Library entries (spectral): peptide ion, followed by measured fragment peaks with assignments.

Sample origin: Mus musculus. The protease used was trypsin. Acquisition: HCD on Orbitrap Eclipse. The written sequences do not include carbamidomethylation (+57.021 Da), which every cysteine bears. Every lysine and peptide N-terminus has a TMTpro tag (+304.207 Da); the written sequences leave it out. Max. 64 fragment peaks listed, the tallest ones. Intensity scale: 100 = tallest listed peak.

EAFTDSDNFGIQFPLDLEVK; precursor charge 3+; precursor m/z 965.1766
120.081  60% "immonium F"
143.118  11%
181.599  18%
181.606  7%
183.149  28% "PL-CO internal"
201.123  6% "LD-CO internal"
203.066  7% "DS internal"
211.144  14% "PL internal"
217.082  11% "TD internal"
229.118  10% "LD internal"
230.170  16%
231.113  12%
233.180  7%
242.150  6% "IQ internal"
245.129  6% "FP internal"
248.139  9% "QF-CO internal"
262.119  8% "NF internal"
276.134  8% "QF internal"
305.215  21% "tag ion"
317.109  7% "SDN internal"
326.171  78% "PLD internal"
368.204  8%
388.288  8%
401.131  8%
406.263  8% "a1"
411.260  8%
418.299  9%
425.718  8%
434.257  52% "b1"
439.256  14% "PLDL internal"
451.320  100% "y1"
473.240  9% "FPLD internal"
505.294  69% "b2"
550.389  71% "y2"
568.298  12% "PLDLE internal"
624.368  16% "a3"
652.363  99% "b3"
657.302  6%
657.800  7%
661.421  10% "y3-H2O"
666.308  28%
679.431  48% "y3"
686.306  14%
735.401  10% "b4-H2O"
753.411  44% "b4"
792.516  31% "y4"
850.426  7% "b5-H2O"
868.438  83% "b5"
907.543  30% "y5"
955.470  12% "b6"
1020.627  11% "y6"
1052.488  8% "b7-H2O"
1070.497  64% "b7"
1117.679  54% "y7"
1156.545  8% "a8"
1166.526  7% "b8-H2O"
1167.522  9% "b8-NH3"
1184.540  55% "b8"
1264.748  11% "y8"
1303.612  7% "a9"
1331.609  16% "b9"
1371.605  13% "b10-NH3"
1388.630  36% "b10"
1501.715  9% "b11"
Estimated confidence: 99%

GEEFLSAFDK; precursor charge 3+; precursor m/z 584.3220
110.071  3%
120.081  61% "immonium F"
136.076  7%
159.076  2% "SA internal"
177.112  2%
181.598  3%
181.605  4%
183.113  7% "LS-H2O internal"
187.108  2%
191.118  6%
201.123  3% "LS internal"
217.097  2%
230.170  5%
231.113  1%
233.180  2%
235.108  4% "FD-CO internal"
263.103  3% "FD internal"
305.214  8% "tag ion"
310.665  1%
323.225  1%
330.181  7%
357.211  2% "y3(2+)"
362.236  3% "b1"
384.198  2%
388.288  5%
418.299  3%
440.740  1%
450.318  3%
451.320  43% "y1"
463.285  1% "a2"
475.251  5%
484.256  3%
491.279  11% "b2"
496.772  3%
531.382  7%
548.336  2% "y2-H2O"
565.344  2%
566.347  59% "y2"
592.326  8% "a3"
602.311  2% "b3-H2O"
619.318  3%
620.321  92% "b3"
637.382  2%
644.467  4%
646.408  2%
695.405  2% "y3-H2O"
713.415  38% "y3"
721.386  1%
738.392  2%
739.395  17% "a4"
745.478  2%
749.379  5% "b4-H2O"
766.388  3%
767.389  100% "b4"
784.452  11% "y4"
844.547  2%
852.479  2% "a5"
871.484  14% "y5"
880.473  15% "b5"
933.558  8%
949.495  22% "b6-H2O"
967.505  8% "b6"
1020.531  5% "b7-H2O"
1038.542  4% "b7"
Estimated confidence: 99%